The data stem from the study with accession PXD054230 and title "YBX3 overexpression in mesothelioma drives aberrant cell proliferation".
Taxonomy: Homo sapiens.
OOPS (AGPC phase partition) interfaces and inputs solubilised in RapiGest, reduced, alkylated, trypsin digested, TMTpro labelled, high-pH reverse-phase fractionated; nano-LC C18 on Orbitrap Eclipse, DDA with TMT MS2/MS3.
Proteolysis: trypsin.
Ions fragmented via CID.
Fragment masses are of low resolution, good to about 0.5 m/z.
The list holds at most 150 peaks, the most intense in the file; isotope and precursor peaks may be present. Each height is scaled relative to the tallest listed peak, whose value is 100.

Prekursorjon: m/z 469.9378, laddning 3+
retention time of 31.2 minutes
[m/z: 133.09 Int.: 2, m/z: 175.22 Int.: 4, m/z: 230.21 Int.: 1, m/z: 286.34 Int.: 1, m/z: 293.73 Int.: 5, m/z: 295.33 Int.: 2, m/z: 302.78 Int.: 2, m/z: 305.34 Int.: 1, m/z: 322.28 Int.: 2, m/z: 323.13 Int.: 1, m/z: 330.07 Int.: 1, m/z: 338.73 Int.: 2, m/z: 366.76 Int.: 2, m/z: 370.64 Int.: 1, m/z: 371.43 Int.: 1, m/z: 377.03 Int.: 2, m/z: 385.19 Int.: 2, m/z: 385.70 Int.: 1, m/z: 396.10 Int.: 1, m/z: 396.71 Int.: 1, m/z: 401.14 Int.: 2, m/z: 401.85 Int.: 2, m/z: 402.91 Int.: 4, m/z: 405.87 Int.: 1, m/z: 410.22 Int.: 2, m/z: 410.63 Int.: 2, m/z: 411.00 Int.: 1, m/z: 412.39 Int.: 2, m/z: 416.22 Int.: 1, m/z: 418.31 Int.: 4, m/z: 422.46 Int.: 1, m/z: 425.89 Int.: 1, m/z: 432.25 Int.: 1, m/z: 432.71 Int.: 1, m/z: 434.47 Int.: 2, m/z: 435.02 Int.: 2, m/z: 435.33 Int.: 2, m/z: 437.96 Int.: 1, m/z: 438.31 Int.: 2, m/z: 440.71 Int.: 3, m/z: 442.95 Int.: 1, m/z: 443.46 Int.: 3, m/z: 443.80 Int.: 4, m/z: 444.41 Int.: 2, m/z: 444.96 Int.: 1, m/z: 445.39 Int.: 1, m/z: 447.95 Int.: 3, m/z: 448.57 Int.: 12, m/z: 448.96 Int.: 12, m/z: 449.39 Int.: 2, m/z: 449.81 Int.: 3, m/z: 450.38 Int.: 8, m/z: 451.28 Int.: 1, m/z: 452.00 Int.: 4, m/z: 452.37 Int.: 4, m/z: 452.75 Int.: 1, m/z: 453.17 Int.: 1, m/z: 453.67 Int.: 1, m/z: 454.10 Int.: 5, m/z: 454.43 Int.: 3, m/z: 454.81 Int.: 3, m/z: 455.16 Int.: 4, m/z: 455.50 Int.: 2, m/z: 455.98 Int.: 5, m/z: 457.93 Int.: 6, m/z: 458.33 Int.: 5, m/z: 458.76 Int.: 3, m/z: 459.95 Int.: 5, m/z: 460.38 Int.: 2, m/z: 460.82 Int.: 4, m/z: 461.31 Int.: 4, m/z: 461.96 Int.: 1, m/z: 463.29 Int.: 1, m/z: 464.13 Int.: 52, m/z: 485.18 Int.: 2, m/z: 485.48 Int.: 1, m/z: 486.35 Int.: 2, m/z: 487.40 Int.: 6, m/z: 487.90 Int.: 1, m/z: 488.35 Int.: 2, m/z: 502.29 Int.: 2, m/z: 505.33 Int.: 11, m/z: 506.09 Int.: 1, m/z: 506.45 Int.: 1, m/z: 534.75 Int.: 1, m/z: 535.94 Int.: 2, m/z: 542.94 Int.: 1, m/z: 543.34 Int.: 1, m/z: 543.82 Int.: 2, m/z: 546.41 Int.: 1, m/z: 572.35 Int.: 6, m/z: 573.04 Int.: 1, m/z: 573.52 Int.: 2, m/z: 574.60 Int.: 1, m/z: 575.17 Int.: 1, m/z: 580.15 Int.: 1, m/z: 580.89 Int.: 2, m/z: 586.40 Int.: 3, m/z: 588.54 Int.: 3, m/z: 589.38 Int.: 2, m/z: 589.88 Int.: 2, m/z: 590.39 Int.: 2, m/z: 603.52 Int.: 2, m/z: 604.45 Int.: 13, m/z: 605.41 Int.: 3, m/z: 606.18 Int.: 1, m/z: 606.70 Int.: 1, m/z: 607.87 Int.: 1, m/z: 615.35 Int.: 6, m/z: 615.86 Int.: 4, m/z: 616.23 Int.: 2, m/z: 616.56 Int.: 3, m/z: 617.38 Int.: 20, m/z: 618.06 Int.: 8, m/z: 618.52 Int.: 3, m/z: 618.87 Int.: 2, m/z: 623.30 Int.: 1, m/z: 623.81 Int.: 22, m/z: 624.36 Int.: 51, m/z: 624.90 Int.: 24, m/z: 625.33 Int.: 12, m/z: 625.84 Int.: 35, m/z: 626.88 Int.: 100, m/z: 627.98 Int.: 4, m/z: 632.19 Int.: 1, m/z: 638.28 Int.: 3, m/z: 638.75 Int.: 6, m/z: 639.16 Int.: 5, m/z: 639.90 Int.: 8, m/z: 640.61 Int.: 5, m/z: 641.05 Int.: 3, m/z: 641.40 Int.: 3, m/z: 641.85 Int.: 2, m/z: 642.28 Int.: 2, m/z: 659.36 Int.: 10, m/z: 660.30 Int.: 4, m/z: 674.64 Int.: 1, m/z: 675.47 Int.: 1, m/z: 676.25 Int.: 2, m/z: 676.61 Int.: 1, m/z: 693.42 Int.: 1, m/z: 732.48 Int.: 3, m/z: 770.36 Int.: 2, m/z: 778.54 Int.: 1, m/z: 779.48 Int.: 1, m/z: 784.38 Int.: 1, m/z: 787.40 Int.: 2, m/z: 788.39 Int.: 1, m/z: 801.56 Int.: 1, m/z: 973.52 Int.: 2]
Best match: [TMTpro]-LSVQSSGNRR
Confidence: firm, 99%
Alternative assignments: n/a
Mods: a TMTpro tag on the N-terminus
Chemical formula: C51[13C]7H103N19[15N]2O19
Theoretical neutral mass: 1406.7915 Da
Precursor mass error: +0.1 ppm
Explained intensity: 20%
Bond coverage: 5 of 9
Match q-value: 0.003
Taxon: Homo sapiens
Assigned peaks: 175.22: y1; 338.73: y6++; 418.31: b1; 452.37: y8++; 464.13: precursor-H2O+++; 505.33: b2; 586.40: b3-H2O; 604.45: b3; 605.41: b3 13C; 617.38: b9++; 659.36: y6-NH3; 660.30: y6-NH3 13C; 676.25: y6; 732.48: b4